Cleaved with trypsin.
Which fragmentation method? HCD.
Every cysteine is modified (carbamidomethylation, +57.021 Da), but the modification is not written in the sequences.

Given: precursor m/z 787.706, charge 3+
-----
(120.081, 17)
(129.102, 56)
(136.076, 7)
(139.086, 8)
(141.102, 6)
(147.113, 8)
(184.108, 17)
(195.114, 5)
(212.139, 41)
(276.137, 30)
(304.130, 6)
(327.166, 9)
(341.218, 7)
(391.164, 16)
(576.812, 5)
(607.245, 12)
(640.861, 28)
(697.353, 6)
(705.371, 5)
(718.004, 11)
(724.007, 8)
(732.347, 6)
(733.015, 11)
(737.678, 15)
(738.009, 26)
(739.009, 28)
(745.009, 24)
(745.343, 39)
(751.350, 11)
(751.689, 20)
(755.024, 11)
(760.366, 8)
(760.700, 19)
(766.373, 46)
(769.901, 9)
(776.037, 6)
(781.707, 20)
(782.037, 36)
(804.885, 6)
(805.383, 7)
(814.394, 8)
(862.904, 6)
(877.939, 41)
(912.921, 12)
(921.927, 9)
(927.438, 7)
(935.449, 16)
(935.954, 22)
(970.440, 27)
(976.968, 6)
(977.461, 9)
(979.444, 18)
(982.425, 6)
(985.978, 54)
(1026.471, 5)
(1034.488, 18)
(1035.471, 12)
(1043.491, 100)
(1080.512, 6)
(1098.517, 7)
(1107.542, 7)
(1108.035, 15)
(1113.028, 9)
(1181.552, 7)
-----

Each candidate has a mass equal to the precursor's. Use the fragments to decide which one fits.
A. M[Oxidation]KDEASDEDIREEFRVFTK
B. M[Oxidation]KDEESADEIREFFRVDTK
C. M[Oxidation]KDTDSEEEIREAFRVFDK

C; M[Oxidation]KDTDSEEEIREAFRVFDK.

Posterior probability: 99%
Peaks accounted for: 1043.491 -> y17²⁺, 129.102 -> y1-H2O, 985.978 -> y16²⁺, 766.373 -> p-CH4SO³⁺, 212.139 -> b2-CH4SO, 877.939 -> y14²⁺, 782.037 -> p-NH3³⁺, 276.137 -> b2, 640.861 -> y10²⁺, 935.954 -> y15²⁺ M+1, 781.707 -> p-H2O³⁺, 1034.488 -> y17-H2O²⁺, 120.081 -> imm F, 935.449 -> y15²⁺, 391.164 -> b3, 1108.035 -> y18²⁺ M+1, 607.245 -> b5, 327.166 -> b3-CH4SO, 769.901 -> y12²⁺, 977.461 -> y16-NH3²⁺, 147.113 -> y1, 1098.517 -> y18-H2O²⁺, 927.438 -> b15²⁺, 1107.542 -> y18²⁺, 976.968 -> b16²⁺, 705.371 -> y11²⁺